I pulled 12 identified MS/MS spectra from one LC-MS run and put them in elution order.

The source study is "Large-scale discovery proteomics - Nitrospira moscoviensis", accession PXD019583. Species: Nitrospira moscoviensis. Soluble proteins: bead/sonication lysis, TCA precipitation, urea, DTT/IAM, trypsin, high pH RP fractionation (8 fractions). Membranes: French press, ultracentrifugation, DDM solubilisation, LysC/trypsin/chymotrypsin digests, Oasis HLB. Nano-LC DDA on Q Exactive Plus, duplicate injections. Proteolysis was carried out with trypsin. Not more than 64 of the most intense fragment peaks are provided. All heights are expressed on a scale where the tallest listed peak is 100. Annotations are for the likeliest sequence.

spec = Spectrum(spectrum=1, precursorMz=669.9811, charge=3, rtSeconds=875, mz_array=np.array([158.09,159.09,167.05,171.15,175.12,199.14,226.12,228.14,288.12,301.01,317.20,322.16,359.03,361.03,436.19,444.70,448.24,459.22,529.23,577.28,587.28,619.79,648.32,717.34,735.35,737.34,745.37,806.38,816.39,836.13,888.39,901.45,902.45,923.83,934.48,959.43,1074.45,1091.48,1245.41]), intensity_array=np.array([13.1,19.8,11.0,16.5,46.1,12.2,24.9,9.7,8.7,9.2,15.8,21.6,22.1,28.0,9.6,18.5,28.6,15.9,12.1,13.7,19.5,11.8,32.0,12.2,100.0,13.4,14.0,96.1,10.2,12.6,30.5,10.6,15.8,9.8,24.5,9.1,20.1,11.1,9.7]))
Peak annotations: y1-NH3 158.09, immonium W 159.09, y1 175.12, internal-SAE 288.12, y3 317.20, b2 322.16, b6-NH3++ 436.19, b6++ 444.70, y4 448.24, b3 459.22, y5 577.28, b4 587.28, y6 648.32, y7-H2O 717.34, y7 735.35, y8 806.38, b6 888.39, y9 934.48, b7 959.43, b8 1074.45
Likeliest peptide: (fo)-HRHQWDADKASAEMAAR
Probability: 90%
Protein's organism: Nitrospira moscoviensis

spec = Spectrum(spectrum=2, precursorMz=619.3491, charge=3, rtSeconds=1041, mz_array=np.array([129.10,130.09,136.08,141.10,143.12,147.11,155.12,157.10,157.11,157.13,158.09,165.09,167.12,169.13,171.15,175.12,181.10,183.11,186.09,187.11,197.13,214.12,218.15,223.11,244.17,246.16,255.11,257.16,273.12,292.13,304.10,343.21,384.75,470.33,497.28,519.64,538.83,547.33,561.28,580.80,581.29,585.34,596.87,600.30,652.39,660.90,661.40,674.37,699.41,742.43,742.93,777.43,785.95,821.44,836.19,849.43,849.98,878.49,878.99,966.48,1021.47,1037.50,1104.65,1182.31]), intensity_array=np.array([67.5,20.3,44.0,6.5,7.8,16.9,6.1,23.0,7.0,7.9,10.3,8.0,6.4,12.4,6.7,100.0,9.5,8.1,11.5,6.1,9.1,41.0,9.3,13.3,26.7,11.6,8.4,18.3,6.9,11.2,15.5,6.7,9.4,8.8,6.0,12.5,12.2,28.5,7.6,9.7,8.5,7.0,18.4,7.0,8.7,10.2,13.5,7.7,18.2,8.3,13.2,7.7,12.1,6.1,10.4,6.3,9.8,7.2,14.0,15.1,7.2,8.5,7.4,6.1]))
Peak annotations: a2 129.10, immonium Y 136.08, b2 157.10, y1-H2O 157.11, y1-NH3 158.09, internal-VP-CO 169.13, y1 175.12, internal-GGA 186.09, internal-VP 197.13, b3 214.12, internal-GGAS 273.12, internal-YQ 292.13, y6++ 384.75, y9-NH3++ 538.83, y9++ 547.33, y10++ 596.87, y11-NH3++ 652.39, y11++ 660.90, y11++ isotope 661.40, y12++ 742.43, y12++ isotope 742.93, y13-NH3++ 777.43, y13++ 785.95, y15++ 849.98, y16++ 878.49, y16++ isotope 878.99
Likeliest peptide: VGGASYQVPVEIRPARR selected as M+1
Probability: 99%
Protein's organism: Nitrospira moscoviensis

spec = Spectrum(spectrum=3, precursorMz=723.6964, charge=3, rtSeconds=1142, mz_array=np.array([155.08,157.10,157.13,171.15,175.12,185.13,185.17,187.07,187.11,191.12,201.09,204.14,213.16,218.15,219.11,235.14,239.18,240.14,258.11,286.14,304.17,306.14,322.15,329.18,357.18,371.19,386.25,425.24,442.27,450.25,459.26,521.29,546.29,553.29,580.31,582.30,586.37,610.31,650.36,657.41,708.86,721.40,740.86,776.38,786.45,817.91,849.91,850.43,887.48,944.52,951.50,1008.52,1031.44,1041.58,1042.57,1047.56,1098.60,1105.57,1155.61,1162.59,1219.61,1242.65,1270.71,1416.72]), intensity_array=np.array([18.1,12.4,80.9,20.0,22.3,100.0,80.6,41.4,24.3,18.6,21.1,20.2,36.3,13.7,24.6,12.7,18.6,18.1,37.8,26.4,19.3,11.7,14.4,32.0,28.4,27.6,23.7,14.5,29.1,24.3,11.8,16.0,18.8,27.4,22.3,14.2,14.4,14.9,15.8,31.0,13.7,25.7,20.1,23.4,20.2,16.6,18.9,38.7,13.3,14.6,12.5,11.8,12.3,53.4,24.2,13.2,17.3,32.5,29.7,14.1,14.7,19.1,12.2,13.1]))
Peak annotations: a2 157.13, y1 175.12, b2 185.13, internal-AEG 258.11, internal-EGV 286.14, internal-GVF 304.17, internal-FAS 306.14, y2 322.15, internal-AEGV 357.18, b4 371.19, y3-CH4SO 386.25, y3 450.25, y10-CH4SO++ 521.29, y10++ 553.29, y5-CH4SO 586.37, y12++ 610.31, y5 650.36, y6-CH4SO 657.41, y15-CH4SO++ 708.86, y6 721.40, y15++ 740.86, y16++ 776.38, y7-CH4SO 786.45, y17-CH4SO++ 817.91, y17++ 849.91, y9-CH4SO 944.52, y8 951.50, y9 1008.52, y10-CH4SO 1041.58, y10 1105.57, y12-CH4SO 1155.61, y11 1162.59, y12 1219.61, y13-CH4SO 1242.65, y15-CH4SO 1416.72
Likeliest peptide: LAEGVFASSSGGPGTEATVKM(ox)R selected as M+1
Probability: 99%
Protein's organism: Nitrospira moscoviensis

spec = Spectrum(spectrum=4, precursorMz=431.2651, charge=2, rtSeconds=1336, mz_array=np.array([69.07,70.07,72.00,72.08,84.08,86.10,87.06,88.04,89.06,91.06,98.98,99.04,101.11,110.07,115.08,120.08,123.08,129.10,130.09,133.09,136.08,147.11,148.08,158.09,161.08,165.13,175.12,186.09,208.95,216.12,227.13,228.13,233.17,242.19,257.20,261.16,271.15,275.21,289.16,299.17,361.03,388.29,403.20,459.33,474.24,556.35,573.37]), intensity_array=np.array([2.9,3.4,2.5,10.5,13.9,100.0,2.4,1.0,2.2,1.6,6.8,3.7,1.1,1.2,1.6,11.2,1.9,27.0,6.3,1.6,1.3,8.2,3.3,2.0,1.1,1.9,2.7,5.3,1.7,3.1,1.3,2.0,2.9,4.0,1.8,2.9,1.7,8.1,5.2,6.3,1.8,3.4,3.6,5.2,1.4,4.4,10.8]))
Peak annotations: immonium K-NH3 84.08, immonium L/I 86.10, immonium N 87.06, immonium K 101.11, immonium F 120.08, y1-H2O 129.10, y1-NH3 130.09, y1 147.11, a1 148.08, internal-NA-CO 158.09, internal-NA 186.09, internal-IN 228.13, internal-LK 242.19, y2-H2O 257.20, a2 261.16, b2-H2O 271.15, y2 275.21, b2 289.16, internal-INA 299.17, y3 388.29, b3 403.20, y4 459.33, b4 474.24, y5-NH3 556.35, y5 573.37
Likeliest peptide: (fo)-FINALKK
Probability: 85%
Alternatives: anything else [15%]
Protein's organism: Nitrospira moscoviensis

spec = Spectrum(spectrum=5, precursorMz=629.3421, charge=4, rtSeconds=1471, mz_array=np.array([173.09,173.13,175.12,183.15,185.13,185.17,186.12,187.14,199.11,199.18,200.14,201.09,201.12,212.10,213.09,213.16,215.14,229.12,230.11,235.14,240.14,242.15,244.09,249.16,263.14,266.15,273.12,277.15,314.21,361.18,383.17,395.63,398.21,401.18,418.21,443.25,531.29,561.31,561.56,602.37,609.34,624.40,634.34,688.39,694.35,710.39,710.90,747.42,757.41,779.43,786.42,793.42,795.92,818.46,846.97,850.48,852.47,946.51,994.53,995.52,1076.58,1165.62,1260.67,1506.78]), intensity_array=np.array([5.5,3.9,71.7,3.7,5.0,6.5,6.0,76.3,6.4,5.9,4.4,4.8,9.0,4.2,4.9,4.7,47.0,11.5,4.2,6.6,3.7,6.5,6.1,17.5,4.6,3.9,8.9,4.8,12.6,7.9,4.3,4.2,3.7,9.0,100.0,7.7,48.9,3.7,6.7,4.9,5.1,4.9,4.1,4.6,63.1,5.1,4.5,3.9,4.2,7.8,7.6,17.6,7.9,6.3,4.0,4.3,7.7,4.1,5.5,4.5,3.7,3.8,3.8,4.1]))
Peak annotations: internal-AT 173.09, internal-SL-CO 173.13, y1 175.12, internal-IV-CO 185.17, a2 187.14, internal-PT 199.11, internal-EA 201.09, internal-SL 201.12, internal-IV 213.16, b2 215.14, internal-VE 229.12, internal-VY-CO 235.14, internal-IGA 242.15, internal-GAD 244.09, internal-YI-CO 249.16, internal-VY 263.14, y5++ 266.15, y2-NH3 273.12, internal-YI 277.15, b3 314.21, y3 361.18, y4-NH3 401.18, y4 418.21, b4 443.25, y5 531.29, y6 694.35, b13++ 710.39, y7 793.42, b9 994.53, y10-H2O 1076.58
Likeliest peptide: TIVEATKNHPTINTSLVYIGADR selected as M+1
Probability: 98%
Protein's organism: Nitrospira moscoviensis

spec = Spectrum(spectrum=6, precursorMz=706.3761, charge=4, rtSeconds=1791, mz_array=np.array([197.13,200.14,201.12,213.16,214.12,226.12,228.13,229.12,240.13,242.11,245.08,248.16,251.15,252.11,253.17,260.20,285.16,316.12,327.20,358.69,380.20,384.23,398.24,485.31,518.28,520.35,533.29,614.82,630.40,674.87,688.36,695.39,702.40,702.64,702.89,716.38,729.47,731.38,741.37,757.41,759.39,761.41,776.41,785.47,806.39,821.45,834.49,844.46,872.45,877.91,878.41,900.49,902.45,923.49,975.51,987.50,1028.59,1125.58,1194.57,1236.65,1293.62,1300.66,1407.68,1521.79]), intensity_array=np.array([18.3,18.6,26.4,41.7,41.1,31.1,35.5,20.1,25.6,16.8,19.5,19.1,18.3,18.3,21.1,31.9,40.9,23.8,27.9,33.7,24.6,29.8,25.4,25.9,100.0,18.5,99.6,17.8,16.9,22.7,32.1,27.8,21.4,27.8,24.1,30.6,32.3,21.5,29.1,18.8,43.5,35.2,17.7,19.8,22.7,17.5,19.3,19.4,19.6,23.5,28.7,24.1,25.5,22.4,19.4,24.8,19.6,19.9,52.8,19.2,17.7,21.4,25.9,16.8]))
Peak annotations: internal-PGS 242.11, b2-NH3 253.17, y2 260.20, internal-DEA 316.12, b7++ 380.20, b4 518.28, y4 520.35, y17+++ 688.36, b7-CH4SO 695.39, a7 731.38, b7-H2O 741.37, b7 759.39, y12++ 761.41, y6 785.47, y14-H2O++ 844.46, y7 900.49, y16++ 975.51, b9 987.50, y8 1028.59, b12 1300.66
Likeliest peptide: IRTM(ox)PGSLDEALHNLEKDHQFLLK selected as M+1
Probability: 90%
Protein's organism: Nitrospira moscoviensis

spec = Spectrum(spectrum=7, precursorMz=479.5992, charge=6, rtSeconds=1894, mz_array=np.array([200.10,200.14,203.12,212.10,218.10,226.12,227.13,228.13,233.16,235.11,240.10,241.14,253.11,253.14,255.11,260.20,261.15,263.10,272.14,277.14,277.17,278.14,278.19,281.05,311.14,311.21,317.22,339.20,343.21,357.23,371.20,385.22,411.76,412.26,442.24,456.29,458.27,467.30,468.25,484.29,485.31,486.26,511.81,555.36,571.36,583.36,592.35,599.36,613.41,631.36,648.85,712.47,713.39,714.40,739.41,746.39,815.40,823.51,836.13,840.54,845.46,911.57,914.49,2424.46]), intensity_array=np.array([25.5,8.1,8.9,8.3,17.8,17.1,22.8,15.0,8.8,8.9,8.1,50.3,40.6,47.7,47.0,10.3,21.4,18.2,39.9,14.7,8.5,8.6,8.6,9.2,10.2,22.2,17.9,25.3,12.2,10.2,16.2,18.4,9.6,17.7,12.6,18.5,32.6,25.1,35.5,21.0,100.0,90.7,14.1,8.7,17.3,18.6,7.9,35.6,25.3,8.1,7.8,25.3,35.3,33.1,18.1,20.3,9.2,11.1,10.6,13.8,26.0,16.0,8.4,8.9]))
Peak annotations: internal-QA 200.10, internal-IN-CO 200.14, internal-PAG 226.12, internal-IN 228.13, internal-FD-CO 235.11, b2-NH3 255.11, y2 260.20, internal-FD 263.10, b2 272.14, y3 317.22, internal-PAGL 339.20, a3 357.23, internal-VDR 371.20, b3 385.22, y8-NH3++ 412.26, y9++ 456.29, a4 458.27, b4-H2O 468.25, internal-DRVL 484.29, y5 485.31, b4 486.26, a5 571.36, y12++ 592.35, b5 599.36, y6 613.41, b11-NH3++ 648.85, y7 712.47, y8-NH3 823.51, y8 840.54, y9 911.57
Likeliest peptide: DRLTINMVDRVLFDSGQAQVKPAGLK selected as M+1
Probability: 95%
Protein's organism: Nitrospira moscoviensis

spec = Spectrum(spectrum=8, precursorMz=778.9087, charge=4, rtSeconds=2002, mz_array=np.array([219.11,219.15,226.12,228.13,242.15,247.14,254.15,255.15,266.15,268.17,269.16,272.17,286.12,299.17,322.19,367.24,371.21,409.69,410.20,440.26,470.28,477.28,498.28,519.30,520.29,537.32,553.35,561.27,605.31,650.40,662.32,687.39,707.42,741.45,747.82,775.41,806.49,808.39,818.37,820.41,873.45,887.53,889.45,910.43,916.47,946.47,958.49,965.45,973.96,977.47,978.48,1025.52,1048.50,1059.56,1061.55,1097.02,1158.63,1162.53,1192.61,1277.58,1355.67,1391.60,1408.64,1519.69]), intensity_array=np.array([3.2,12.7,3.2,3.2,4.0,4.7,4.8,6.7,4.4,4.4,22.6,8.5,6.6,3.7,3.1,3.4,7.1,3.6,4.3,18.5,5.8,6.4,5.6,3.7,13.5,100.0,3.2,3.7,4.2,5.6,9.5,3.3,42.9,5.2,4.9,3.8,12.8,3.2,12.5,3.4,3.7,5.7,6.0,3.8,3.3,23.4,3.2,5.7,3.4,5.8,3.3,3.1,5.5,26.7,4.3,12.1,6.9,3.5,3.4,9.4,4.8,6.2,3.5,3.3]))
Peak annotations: a2 219.15, b2 247.14, y2-NH3 255.15, internal-PPA 266.15, internal-GIP 268.17, y5++ 269.16, y2 272.17, internal-LGQ 299.17, internal-VGIP 367.24, y4 440.26, y5-NH3 520.29, y5 537.32, b5 561.27, y6 650.40, y7 707.42, y8 806.49, b14-NH3++ 808.39, b15++ 873.45, b8 977.47, b9 1048.50, y20-NH3++ 1059.56, b19++ 1097.02, b10 1162.53, b11 1277.58, b12 1391.60, b13 1519.69
Likeliest peptide: VFQGEREMANDNKLLGQFDLVGIPPAPR selected as M+1
Probability: 99%
Protein's organism: Nitrospira moscoviensis

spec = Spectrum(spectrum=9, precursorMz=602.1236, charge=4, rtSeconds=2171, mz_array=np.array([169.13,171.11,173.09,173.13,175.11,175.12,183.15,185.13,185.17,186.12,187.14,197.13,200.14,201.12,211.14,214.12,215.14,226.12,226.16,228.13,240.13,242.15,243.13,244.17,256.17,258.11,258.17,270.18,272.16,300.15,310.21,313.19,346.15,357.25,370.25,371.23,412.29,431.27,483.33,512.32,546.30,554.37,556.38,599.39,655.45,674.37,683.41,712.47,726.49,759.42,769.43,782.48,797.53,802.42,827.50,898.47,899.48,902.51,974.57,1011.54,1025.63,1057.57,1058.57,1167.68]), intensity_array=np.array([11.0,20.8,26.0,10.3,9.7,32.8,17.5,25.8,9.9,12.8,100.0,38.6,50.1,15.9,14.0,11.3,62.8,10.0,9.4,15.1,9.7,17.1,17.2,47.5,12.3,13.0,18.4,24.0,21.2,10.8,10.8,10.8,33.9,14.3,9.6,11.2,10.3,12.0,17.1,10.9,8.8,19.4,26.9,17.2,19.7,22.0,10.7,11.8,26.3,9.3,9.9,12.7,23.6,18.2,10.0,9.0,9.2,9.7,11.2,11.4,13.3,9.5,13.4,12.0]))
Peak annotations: a2 187.14, b2-H2O 197.13, b2 215.14, y2-H2O 226.16, internal-AAV 242.15, y2 244.17, internal-LAA 256.17, internal-AAD 258.11, y5-NH3++ 270.18, internal-TIG 272.16, internal-LEG 300.15, b3-H2O 310.21, internal-AAVA 313.19, y3 357.25, internal-AVAK 370.25, internal-TIGV 371.23, internal-VAKL 412.29, y5 556.38, y6 655.45, b21+++ 683.41, y7 726.49, y8 797.53, y10 1025.63
Likeliest peptide: ITIGVLEGKVVQAADLAAVAKLPK selected as M+1
Probability: 90%
Protein's organism: Nitrospira moscoviensis

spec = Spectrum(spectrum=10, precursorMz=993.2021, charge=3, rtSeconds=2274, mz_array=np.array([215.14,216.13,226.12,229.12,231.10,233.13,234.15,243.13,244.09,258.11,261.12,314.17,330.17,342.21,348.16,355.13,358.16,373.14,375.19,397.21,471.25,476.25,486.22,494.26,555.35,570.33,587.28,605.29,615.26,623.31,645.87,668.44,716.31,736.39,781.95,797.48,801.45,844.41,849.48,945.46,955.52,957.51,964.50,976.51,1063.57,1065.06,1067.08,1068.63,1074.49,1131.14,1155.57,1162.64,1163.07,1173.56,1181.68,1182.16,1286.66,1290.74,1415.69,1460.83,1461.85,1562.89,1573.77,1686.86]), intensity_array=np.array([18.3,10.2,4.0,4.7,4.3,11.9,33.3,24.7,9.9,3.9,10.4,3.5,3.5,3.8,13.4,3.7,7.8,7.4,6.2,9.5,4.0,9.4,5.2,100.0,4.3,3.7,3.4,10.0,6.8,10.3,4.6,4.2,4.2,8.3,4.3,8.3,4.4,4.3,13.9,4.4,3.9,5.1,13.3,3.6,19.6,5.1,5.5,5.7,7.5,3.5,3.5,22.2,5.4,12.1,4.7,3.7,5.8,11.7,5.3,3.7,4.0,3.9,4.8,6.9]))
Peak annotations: a2 215.14, y2-H2O 216.13, internal-EV 229.12, internal-ET 231.10, internal-PY-CO 233.13, y2 234.15, b2 243.13, internal-DQ 244.09, internal-QE 258.11, internal-PY 261.12, internal-VVD 314.17, a3 330.17, internal-EVL 342.21, internal-PYS 348.16, internal-EDQ-H2O 355.13, b3 358.16, internal-EDQ 373.14, y3 397.21, internal-EVLE 471.25, y4-H2O 476.25, b4 486.22, y4 494.26, b10++ 587.28, y5-H2O 605.29, b5 615.26, y5 623.31, y11++ 645.87, b6 716.31, y6 736.39, b7 844.41, y7 849.48, b8 945.46, b17++ 957.51, y8 964.50, y9 1063.57, y19++ 1067.08, b9 1074.49, y20++ 1131.14, b10-H2O 1155.57, y10 1162.64, b10 1173.56, y21++ 1181.68, b11 1286.66, y11 1290.74, b12 1415.69, y13 1460.83, b14 1573.77, b15 1686.86
Likeliest peptide: LEDQETKTEVLETGIKVVDLLEPYSK selected as M+1
Probability: 99%
Protein's organism: Nitrospira moscoviensis

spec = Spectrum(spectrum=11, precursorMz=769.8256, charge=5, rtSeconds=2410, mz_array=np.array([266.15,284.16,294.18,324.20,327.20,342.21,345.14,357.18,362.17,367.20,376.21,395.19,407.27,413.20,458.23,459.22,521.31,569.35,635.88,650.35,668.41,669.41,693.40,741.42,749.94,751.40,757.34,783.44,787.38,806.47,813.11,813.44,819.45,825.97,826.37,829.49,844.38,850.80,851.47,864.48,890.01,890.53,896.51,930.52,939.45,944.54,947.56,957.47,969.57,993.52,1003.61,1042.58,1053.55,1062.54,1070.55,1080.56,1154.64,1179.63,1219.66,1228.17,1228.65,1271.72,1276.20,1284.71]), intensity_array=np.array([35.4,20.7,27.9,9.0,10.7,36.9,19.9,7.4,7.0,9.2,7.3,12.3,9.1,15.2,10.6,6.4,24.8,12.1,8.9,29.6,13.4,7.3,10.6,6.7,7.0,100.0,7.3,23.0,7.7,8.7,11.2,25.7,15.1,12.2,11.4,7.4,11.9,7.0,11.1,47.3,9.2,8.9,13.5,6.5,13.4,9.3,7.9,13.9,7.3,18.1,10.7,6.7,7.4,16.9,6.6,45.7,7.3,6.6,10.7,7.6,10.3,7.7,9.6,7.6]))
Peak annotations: internal-PVS-H2O 266.15, internal-PVS 284.16, y2 294.18, b3-H2O 324.20, internal-VQV 327.20, b3 342.21, internal-TEN 345.14, internal-ENL 357.18, internal-FVD 362.17, y6-H2O++ 367.20, y6++ 376.21, y3 407.27, internal-PVSE 413.20, internal-LTEN 458.23, y4 521.31, b5 569.35, b11++ 635.88, y5 650.35, b6 668.41, b12++ 693.40, b13-NH3++ 741.42, b13++ 749.94, y6 751.40, b7 783.44, b14++ 806.47, b15-H2O++ 825.97, y7 864.48, b8 896.51, y8 993.52, b18++ 1042.58, y9-H2O 1062.54, y9 1080.56, b10-NH3 1154.64, y10 1179.63, b21-NH3++ 1219.66, b21++ 1228.17, b22-NH3++ 1276.20, b22++ 1284.71
Likeliest peptide: NKVQVVDLKFVDLIGTWQHFSIPVSELTENLFK selected as M+1
Probability: 99%
Protein's organism: Nitrospira moscoviensis

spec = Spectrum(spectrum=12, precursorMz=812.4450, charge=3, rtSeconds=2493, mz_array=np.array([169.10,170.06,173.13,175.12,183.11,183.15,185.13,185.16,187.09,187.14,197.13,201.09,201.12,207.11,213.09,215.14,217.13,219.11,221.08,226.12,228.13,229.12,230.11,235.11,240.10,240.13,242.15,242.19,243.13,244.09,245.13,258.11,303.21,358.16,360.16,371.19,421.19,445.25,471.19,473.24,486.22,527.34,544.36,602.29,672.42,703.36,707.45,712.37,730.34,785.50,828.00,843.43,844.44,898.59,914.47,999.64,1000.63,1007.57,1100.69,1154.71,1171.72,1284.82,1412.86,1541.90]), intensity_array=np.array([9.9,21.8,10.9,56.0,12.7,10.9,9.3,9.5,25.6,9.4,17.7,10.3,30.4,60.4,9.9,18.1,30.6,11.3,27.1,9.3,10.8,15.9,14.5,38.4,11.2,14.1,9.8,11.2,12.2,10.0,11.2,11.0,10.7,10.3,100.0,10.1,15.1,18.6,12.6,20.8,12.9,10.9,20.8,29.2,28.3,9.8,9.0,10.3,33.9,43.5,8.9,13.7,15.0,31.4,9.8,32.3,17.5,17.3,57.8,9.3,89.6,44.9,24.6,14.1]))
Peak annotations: y1 175.12, internal-IA 185.13, internal-TL-CO 187.14, internal-TL-H2O 197.13, internal-DL-CO 201.12, a2 207.11, internal-TL 215.14, internal-PF-CO 217.13, internal-DL 229.12, internal-EQ-CO 230.11, b2 235.11, internal-EQ-H2O 240.10, internal-QI 242.15, internal-LK 242.19, internal-LE 243.13, internal-PF 245.13, internal-EQ 258.11, y2 303.21, internal-DLE 358.16, internal-PFD 360.16, internal-LEQ 371.19, b3 421.19, internal-PFDL 473.24, internal-DLEQ 486.22, y4-NH3 527.34, y4 544.36, internal-PFDLE 602.29, y5 672.42, internal-PFDLEQ 730.34, y6 785.50, y14++ 828.00, y7 898.59, y8 999.64, y17++ 1007.57, y9 1100.69, y10-NH3 1154.71, y10 1171.72, y11 1284.82, y12 1412.86, y13 1541.90
Likeliest peptide: YAWPFDLEQIATTLLQQLKR selected as M+1
Probability: 99%
Protein's organism: Nitrospira moscoviensis